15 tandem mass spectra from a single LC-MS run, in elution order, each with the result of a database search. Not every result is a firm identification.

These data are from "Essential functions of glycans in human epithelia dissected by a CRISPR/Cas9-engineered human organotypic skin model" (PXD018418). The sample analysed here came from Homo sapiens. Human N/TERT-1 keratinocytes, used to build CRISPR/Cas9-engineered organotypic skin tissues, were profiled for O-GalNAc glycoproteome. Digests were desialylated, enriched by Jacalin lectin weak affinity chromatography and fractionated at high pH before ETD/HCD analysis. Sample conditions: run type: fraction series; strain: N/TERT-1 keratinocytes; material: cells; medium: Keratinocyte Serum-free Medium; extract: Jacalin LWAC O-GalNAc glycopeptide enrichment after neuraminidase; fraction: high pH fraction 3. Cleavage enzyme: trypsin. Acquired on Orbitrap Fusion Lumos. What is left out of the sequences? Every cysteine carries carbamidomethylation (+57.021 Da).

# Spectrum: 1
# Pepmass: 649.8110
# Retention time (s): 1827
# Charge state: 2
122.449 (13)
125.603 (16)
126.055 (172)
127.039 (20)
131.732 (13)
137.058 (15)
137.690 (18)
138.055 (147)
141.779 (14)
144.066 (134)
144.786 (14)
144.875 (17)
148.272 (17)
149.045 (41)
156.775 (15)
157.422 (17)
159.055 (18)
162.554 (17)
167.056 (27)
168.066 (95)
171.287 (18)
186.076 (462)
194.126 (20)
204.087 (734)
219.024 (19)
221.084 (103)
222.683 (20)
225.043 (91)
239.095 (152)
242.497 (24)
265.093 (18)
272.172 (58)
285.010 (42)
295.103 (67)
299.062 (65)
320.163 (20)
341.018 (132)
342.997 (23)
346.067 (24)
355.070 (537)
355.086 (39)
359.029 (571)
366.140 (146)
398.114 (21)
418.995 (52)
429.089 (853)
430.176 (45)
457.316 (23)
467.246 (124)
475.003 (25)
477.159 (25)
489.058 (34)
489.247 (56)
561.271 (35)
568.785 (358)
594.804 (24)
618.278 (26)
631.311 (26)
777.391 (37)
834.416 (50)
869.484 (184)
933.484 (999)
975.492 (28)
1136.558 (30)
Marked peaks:
138.055,HexNAc fragment
144.066,HexNAc fragment
168.066,HexNAc-2H2O
186.076,HexNAc-H2O
204.087,HexNAc
272.172,y2
366.140,HexHexNAc
430.176,b5-H2O
467.246,Y0++
561.271,b6
568.785,Y1++
777.391,y7
834.416,y8
933.484,Y0
1136.558,Y1
Peptide: VGGSM[+15.9949]LTPR plus O-linked sugar of composition HexNAc1Hex1 (+365.132 Da), site not determined
Assignment confidence: 90%

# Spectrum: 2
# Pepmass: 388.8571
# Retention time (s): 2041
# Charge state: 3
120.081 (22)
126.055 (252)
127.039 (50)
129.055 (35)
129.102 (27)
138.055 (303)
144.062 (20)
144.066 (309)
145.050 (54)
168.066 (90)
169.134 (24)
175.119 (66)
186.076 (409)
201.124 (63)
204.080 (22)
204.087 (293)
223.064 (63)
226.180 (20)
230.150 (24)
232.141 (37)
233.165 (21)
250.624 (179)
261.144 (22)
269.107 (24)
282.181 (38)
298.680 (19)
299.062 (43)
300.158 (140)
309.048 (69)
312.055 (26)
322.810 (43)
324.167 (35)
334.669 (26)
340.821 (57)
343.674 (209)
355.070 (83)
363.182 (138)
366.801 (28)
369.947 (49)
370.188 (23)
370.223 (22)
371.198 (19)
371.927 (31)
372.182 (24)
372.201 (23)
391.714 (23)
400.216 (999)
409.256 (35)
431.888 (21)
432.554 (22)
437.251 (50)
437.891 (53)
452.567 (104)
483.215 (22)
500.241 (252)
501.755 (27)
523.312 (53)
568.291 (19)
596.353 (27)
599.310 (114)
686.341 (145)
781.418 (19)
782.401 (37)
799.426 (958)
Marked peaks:
138.055,HexNAc fragment
144.066,HexNAc fragment
168.066,HexNAc-2H2O
175.119,y1
186.076,HexNAc-H2O
201.124,b2
204.087,HexNAc
232.141,y2
250.624,y4++
269.107,internal-HM
282.181,b3-H2O
300.158,y5++
324.167,internal-SVH
334.669,y6-H2O++
343.674,y6++
363.182,y3
400.216,Y0++
409.256,a4
437.251,b4
483.215,y4-NH3
500.241,y4
501.755,Y1++
568.291,b5
599.310,y5
686.341,y6
799.426,Y0
Peptide: IS[+365.1322]VHMGR
Assignment confidence: 90%

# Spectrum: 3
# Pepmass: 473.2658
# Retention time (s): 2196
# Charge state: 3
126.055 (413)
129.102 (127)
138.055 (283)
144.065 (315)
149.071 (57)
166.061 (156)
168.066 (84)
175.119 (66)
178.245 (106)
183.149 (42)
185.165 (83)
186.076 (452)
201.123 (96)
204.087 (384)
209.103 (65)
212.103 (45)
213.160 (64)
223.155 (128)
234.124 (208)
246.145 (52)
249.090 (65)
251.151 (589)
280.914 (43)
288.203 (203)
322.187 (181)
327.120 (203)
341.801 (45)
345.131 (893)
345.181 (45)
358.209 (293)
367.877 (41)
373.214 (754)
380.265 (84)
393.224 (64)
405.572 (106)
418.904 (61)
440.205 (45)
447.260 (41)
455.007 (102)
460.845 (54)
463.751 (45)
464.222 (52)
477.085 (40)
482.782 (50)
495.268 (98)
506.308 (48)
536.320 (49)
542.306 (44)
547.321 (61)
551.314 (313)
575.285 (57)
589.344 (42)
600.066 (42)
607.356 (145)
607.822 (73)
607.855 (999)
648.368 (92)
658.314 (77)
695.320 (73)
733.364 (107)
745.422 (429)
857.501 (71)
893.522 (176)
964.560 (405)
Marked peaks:
129.102,y1-H2O
138.055,HexNAc fragment
144.065,HexNAc fragment
168.066,HexNAc-2H2O
186.076,HexNAc-H2O
204.087,HexNAc
209.103,internal-HA
212.103,internal-PN
223.155,a2
251.151,b2
322.187,b3
358.209,y3
367.877,y10+++
393.224,b4
405.572,Y0+++
447.260,y8++
482.782,y9++
495.268,y4
506.308,b5
542.306,y10-H2O++
551.314,y10++
589.344,b6-H2O
607.356,b6
607.855,Y0++
857.501,b8
893.522,y8
964.560,y9
Peptide: IHAAIT[+203.0794]LHPNK
Assignment confidence: 90%

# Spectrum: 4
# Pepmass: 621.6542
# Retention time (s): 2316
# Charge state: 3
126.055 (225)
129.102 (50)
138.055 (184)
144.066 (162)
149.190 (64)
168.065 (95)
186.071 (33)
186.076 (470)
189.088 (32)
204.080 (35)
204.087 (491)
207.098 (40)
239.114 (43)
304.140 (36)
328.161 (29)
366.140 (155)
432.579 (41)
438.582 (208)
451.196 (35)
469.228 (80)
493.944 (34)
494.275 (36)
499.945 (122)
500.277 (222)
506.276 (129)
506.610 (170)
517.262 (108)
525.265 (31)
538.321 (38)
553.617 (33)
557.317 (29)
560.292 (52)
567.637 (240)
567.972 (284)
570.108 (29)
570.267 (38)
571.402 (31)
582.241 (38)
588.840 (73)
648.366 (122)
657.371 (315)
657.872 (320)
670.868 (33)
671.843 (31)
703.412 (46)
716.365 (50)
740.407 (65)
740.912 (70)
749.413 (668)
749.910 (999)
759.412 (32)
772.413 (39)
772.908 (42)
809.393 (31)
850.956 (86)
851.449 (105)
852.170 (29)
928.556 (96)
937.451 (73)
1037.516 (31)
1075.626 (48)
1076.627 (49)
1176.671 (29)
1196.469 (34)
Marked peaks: none
Peptide: unknown

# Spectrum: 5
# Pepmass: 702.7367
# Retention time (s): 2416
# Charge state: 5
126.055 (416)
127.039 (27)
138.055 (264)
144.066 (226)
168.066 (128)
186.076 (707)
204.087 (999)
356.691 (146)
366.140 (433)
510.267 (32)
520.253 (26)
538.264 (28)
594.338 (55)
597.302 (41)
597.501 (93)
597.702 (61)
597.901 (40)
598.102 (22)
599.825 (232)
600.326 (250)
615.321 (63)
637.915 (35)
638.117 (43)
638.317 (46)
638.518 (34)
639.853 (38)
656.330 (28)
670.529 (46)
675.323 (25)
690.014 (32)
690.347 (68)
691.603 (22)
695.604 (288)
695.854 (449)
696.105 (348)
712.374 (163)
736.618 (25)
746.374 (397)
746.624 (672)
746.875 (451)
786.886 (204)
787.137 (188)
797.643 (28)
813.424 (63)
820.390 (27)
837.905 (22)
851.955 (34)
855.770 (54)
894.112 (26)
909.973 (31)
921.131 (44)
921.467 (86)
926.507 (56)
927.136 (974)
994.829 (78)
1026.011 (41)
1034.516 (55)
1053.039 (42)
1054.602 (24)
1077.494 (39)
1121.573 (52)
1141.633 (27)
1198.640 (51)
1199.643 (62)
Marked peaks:
138.055,HexNAc fragment
144.066,HexNAc fragment
168.066,HexNAc-2H2O
186.076,HexNAc-H2O
204.087,HexNAc
356.691,y6++
366.140,HexHexNAc
510.267,a5
520.253,b5-H2O
538.264,b5
615.321,y5
639.853,y11++
656.330,b18+++
675.323,b6
690.014,b19+++
690.347,b19+++ isotope
695.604,Y0++++
695.854,Y0++++ isotope
696.105,Y0++++ 2nd isotope
712.374,y6
746.374,Y1++++
746.624,Y1++++ isotope
746.875,Y1++++ 2nd isotope
813.424,y7
851.955,y15++
855.770,y23+++
894.112,y24+++
926.507,y8
927.136,Y0+++
994.829,Y1+++
1026.011,b19-NH3++
1034.516,b19++
1053.039,y19++
1054.602,y9
1077.494,b10
1121.573,y20++
1141.633,y10
Peptide: VDVSHHSTVDSSHLHSKITPPSQQR plus O-linked sugar of composition HexNAc2Hex2 (+730.264 Da), site not determined
Assignment confidence: 90%

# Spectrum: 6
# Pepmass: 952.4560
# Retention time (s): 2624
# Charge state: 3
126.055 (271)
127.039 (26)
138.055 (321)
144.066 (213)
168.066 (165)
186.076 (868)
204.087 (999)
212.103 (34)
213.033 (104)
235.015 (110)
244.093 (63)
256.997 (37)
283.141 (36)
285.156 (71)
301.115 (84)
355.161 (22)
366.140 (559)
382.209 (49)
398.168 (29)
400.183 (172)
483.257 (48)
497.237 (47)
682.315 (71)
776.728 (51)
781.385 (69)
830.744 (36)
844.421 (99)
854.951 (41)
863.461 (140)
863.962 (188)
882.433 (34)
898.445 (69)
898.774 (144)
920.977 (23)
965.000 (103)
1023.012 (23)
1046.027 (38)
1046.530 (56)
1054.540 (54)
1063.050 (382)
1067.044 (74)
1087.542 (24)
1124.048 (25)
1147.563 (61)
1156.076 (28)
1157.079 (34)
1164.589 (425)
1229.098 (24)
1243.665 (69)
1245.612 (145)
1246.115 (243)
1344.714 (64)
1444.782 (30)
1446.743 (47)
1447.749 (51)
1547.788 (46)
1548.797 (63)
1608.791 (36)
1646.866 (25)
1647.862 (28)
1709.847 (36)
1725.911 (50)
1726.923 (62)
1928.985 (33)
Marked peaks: none
Peptide: not identified

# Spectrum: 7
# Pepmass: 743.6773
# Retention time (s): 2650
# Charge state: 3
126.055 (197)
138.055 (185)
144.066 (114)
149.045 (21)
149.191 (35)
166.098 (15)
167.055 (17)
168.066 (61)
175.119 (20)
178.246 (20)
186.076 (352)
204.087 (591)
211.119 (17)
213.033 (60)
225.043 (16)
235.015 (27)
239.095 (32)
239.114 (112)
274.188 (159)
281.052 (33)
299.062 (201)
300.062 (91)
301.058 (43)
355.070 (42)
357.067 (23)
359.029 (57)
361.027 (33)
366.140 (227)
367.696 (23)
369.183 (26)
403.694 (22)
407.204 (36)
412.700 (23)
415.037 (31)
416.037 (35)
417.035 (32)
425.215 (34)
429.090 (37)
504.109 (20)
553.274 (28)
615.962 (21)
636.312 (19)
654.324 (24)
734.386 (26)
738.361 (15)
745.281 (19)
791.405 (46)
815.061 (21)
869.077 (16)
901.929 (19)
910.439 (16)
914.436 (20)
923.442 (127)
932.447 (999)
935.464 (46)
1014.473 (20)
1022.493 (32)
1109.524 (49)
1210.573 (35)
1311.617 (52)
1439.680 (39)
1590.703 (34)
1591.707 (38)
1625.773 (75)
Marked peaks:
138.055,HexNAc fragment
144.066,HexNAc fragment
168.066,HexNAc-2H2O
175.119,y1
186.076,HexNAc-H2O
204.087,HexNAc
211.119,a2
239.114,b2
274.188,y2
366.140,HexHexNAc
367.696,y6++
369.183,b7-H2O++
407.204,b4-H2O
412.700,b8-H2O++
425.215,b4
553.274,b5
636.312,b6-H2O
654.324,b6
734.386,y6
791.405,y7
932.447,Y0++
935.464,y9
1022.493,y10
1109.524,y11
1210.573,y12
1311.617,y13
1439.680,y14
1590.703,b16
1591.707,b16 isotope
1625.773,y16
Peptide: HTSVQTTSSGSGPFTDVR and O-linked sugar of composition HexNAc1Hex1 (+365.132 Da), position not fixed by the fragments
Assignment confidence: 90%

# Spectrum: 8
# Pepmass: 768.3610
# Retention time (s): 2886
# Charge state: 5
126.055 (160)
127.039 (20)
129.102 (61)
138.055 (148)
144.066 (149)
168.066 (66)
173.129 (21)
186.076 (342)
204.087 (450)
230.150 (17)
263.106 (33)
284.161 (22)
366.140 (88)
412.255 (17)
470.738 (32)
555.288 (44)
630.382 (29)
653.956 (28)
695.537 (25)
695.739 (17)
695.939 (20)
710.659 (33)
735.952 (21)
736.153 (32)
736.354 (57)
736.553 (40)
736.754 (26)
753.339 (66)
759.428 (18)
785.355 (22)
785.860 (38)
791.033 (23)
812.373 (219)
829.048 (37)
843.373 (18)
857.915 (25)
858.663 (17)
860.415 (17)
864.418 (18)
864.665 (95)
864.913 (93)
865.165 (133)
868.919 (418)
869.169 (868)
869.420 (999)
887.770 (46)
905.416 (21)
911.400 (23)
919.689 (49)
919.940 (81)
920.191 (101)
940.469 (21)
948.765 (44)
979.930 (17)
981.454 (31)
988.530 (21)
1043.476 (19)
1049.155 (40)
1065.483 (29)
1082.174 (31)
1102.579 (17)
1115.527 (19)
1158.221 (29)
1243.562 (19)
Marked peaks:
138.055,HexNAc fragment
144.066,HexNAc fragment
168.066,HexNAc-2H2O
186.076,HexNAc-H2O
204.087,HexNAc
230.150,b2
366.140,HexHexNAc
412.255,b4-H2O
470.738,y8++
555.288,y5
630.382,b6
735.952,Y1^5
736.153,Y1^5 isotope
736.354,Y1^5 2nd isotope
736.553,Y1^5 3rd isotope
753.339,y19+++
759.428,b7
785.355,y13++
785.860,y13++ isotope
791.033,y20+++
812.373,y7
829.048,y21+++
868.919,Y0++++
869.169,Y0++++ isotope
869.420,Y0++++ 2nd isotope
887.770,b23+++
905.416,y23+++
911.400,y15++
919.689,Y1++++
919.940,Y1++++ isotope
920.191,Y1++++ 2nd isotope
940.469,y8
979.930,y16++
981.454,y25+++
988.530,b9
1102.579,b10
1115.527,y29+++
1158.221,Y0+++
Peptide: KTVTTVETQNLEGLHHDGQFCHKPCPPGER and O-linked sugar of composition HexNAc1Hex1 (+365.132 Da), position not fixed by the fragments
Assignment confidence: 90%

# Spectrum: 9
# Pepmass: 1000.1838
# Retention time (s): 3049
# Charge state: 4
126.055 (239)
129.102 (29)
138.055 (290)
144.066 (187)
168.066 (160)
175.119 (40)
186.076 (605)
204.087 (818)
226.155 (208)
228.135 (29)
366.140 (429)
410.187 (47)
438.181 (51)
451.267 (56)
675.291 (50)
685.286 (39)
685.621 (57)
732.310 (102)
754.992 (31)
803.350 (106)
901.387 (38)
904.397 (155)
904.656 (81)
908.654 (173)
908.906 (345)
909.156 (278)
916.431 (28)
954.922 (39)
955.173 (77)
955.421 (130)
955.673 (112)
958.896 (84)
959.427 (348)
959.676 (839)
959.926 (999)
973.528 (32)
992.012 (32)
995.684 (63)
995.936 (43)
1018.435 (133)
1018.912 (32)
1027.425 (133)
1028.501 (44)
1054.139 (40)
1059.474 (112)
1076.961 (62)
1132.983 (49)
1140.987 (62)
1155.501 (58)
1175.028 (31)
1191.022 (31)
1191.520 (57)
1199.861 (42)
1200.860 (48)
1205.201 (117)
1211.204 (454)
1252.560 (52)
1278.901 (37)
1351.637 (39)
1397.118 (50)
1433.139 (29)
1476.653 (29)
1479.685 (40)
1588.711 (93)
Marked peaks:
138.055,HexNAc fragment
144.066,HexNAc fragment
168.066,HexNAc-2H2O
175.119,y1
186.076,HexNAc-H2O
204.087,HexNAc
226.155,internal-PK
228.135,internal-VQ
366.140,HexHexNAc
451.267,internal-PKPGA
675.291,y5
685.286,y17+++
685.621,y17+++ isotope
732.310,y6
803.350,y7
901.387,y15++
904.397,y8
908.906,Y0++++
909.156,Y0++++ isotope
955.421,y26+++
958.896,y16++
959.676,Y1++++
959.926,Y1++++ isotope
1018.435,y9
1018.912,y17-NH3++
1027.425,y17++
1059.474,y30+++
1076.961,y18++
1140.987,y19++
1155.501,y10
1397.118,y25++
1479.685,b29++
1588.711,y30++
Peptide: CAPKPGASAGPSTAVQVHDVCVCQHNTAGPNCER plus O-linked sugar of composition HexNAc1Hex1 (+365.132 Da), site not determined
Assignment confidence: 90%

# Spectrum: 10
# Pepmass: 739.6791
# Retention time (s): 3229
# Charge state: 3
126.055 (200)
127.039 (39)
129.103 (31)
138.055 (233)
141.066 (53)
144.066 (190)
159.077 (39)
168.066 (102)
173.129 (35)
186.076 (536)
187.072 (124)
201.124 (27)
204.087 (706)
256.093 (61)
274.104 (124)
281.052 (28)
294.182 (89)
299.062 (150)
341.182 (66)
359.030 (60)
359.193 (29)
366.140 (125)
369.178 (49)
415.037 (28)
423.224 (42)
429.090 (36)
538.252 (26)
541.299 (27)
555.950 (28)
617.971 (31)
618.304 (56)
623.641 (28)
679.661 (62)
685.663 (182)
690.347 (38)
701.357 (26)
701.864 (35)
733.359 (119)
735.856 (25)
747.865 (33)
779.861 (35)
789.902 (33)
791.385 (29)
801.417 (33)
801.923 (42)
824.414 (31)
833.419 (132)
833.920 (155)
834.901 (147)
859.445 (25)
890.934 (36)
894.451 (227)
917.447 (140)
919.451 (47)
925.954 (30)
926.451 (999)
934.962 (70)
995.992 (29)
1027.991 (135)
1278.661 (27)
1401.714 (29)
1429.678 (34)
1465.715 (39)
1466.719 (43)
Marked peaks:
129.103,y1-H2O
138.055,HexNAc fragment
144.066,HexNAc fragment
159.077,a2
168.066,HexNAc-2H2O
173.129,internal-SL-CO
186.076,HexNAc-H2O
187.072,b2
201.124,internal-SL
204.087,HexNAc
256.093,b3-H2O
274.104,b3
294.182,y2
366.140,HexHexNAc
369.178,b4-H2O
423.224,y3
538.252,y4
555.950,y14+++
617.971,Y0+++
618.304,Y0+++ isotope
685.663,Y1+++
701.357,y12-CH4SO++
701.864,y12-CH4SO++ isotope
733.359,y12++
779.861,b14++
789.902,y13++
801.417,y14-CH4SO++
801.923,y14-CH4SO++ isotope
824.414,y14-H2O++
833.419,y14++
833.920,y14++ isotope
890.934,y15++
926.451,Y0++
1027.991,Y1++
1401.714,y12-CH4SO
1429.678,b13
1465.715,y12
1466.719,y12 isotope
Peptide: ADSLSSLVTRHM[+15.9949]DEFK with O-linked sugar of composition HexNAc1Hex1 (+365.132 Da); the site is not settled
Assignment confidence: 90%

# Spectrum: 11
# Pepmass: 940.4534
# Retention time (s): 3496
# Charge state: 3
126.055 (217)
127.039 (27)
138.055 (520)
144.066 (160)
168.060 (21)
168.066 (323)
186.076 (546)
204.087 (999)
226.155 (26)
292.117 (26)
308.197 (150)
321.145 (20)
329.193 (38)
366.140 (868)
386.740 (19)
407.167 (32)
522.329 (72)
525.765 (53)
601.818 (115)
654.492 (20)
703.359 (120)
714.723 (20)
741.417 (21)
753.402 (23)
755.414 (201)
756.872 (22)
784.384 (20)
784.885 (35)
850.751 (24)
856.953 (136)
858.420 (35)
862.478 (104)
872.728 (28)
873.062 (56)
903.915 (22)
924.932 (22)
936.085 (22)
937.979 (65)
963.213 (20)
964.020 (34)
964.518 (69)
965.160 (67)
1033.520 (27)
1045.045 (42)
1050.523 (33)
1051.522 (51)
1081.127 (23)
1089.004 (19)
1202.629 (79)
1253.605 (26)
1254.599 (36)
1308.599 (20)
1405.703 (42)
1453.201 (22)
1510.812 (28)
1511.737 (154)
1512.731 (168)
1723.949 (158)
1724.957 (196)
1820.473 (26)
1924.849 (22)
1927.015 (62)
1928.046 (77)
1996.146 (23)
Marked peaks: none
Peptide: unassigned

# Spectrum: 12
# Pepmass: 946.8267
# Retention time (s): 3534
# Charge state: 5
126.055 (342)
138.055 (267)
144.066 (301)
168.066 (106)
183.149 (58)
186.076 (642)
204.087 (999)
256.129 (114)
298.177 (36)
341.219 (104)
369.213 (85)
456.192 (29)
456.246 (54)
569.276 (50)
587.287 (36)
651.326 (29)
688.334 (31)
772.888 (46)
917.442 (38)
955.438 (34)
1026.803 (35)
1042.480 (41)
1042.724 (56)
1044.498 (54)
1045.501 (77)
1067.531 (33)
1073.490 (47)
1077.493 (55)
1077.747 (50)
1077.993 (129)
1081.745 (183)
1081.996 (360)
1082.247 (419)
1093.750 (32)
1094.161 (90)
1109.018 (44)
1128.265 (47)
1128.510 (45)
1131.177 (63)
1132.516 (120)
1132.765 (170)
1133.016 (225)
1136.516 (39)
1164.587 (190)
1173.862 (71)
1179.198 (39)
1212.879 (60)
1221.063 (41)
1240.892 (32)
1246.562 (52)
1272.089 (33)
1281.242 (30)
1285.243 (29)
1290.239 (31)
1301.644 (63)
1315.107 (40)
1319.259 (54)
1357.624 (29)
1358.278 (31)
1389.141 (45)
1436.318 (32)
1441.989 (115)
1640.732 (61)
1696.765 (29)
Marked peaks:
138.055,HexNAc fragment
144.066,HexNAc fragment
168.066,HexNAc-2H2O
186.076,HexNAc-H2O
204.087,HexNAc
256.129,b3
298.177,internal-PLS
341.219,a4
369.213,b4
456.246,b5
569.276,b6-H2O
587.287,b6
651.326,y12++
688.334,b7
772.888,y14++
917.442,b9
1026.803,y28+++
1044.498,y19++
1045.501,b10
1067.531,y10
1081.745,Y0++++
1081.996,Y0++++ isotope
1082.247,Y0++++ 2nd isotope
1109.018,y20++
1136.516,y31+++
1164.587,y11
1179.198,y32+++
1212.879,y33+++
1221.063,y22++
1290.239,y35+++
1301.644,y12
1315.107,y24++
1319.259,y36+++
1441.989,Y0+++
Peptide: TGPLSMTTQQSNSQSFSTSHEGLEEDKDHPTTSTLTSSNR with O-linked sugar of composition HexNAc2 (+406.159 Da) (unlocalised)
Assignment confidence: 90%

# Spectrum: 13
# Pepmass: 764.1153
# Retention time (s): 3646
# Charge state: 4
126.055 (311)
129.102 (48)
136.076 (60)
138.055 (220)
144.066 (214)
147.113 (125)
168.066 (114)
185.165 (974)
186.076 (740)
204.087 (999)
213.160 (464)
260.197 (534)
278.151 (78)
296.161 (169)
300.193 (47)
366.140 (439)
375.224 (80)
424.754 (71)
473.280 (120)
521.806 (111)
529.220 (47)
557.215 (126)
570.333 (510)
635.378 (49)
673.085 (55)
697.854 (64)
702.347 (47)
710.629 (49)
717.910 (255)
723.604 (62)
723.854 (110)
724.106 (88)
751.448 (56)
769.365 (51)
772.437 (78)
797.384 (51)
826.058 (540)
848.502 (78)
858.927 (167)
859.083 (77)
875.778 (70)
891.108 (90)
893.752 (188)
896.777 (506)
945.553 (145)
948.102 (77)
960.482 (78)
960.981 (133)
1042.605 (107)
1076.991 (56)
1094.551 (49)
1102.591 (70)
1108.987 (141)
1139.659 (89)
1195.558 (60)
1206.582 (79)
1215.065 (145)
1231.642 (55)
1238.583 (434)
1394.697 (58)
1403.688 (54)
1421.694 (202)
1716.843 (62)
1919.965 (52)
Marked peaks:
129.102,y1-H2O
136.076,imm Y
138.055,HexNAc fragment
144.066,HexNAc fragment
147.113,y1
168.066,HexNAc-2H2O
185.165,a2
186.076,HexNAc-H2O
204.087,HexNAc
213.160,b2
260.197,y2
300.193,b3
366.140,HexHexNAc
375.224,y3
635.378,y5
697.854,y11++
723.604,Y1++++
723.854,Y1++++ isotope
724.106,Y1++++ 2nd isotope
769.365,b7
772.437,y6
826.058,y23+++
859.083,y24+++
896.777,Y0+++
960.482,y18++
960.981,y18++ isotope
1102.591,y9
1195.558,b13
1206.582,y23-CH4SO++
1215.065,b23++
1231.642,y10
1238.583,y23++
1394.697,y11
1919.965,y18
Peptide: LVSGM[+15.9949]QHPGSAGGVYETTQHFIDIK with O-linked sugar of composition HexNAc1Hex1 (+365.132 Da); the site is not settled
Assignment confidence: 90%

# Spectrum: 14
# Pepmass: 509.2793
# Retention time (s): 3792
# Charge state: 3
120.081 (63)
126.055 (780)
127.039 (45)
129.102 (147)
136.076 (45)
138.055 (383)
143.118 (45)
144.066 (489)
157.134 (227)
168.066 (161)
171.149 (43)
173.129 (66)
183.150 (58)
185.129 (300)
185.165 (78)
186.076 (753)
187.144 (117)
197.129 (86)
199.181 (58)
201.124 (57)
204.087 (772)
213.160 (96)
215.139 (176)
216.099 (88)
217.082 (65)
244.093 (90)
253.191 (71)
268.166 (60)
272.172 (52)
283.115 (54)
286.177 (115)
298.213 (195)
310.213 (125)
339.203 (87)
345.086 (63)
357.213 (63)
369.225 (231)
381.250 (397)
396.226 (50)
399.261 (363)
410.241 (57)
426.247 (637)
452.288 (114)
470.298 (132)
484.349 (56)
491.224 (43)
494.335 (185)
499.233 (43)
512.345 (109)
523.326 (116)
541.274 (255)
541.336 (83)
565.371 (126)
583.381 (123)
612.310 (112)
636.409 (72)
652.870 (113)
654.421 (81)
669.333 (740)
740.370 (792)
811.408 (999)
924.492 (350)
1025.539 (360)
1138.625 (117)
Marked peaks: none
Peptide: none found

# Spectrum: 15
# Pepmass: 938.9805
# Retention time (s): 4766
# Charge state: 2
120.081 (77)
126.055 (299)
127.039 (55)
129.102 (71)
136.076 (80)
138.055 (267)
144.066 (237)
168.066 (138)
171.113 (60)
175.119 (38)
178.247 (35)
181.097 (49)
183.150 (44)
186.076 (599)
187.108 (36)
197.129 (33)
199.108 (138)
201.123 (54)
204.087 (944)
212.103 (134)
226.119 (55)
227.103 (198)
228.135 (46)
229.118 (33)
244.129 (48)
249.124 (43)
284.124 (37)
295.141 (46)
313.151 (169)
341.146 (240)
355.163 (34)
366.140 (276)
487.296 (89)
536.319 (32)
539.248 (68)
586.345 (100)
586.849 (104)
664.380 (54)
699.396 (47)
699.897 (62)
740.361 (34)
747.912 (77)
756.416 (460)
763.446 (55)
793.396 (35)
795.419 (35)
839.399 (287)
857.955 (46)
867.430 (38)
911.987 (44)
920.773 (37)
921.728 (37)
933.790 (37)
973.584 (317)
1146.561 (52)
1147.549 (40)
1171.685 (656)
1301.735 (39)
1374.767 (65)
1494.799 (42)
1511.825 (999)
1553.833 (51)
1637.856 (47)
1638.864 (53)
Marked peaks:
120.081,imm F
138.055,HexNAc fragment
144.066,HexNAc fragment
168.066,HexNAc-2H2O
171.113,internal-PT-CO
175.119,y1
181.097,internal-PT-H2O
186.076,HexNAc-H2O
199.108,internal-PT
204.087,HexNAc
212.103,b3
227.103,internal-PE
228.135,internal-VQ
249.124,internal-TF
284.124,internal-GPE
313.151,a4
341.146,b4
366.140,HexHexNAc
487.296,y8++
536.319,y4
539.248,b6
586.345,y10++
586.849,y10++ isotope
664.380,y5
699.396,y12++
699.897,y12++ isotope
756.416,Y0++
763.446,y6
857.955,Y1++
973.584,y8
1171.685,y10
1511.825,Y0
Peptide: GGPEPTPLVQTFLR and O-linked sugar of composition HexNAc1Hex1 (+365.132 Da), position not fixed by the fragments
Assignment confidence: 90%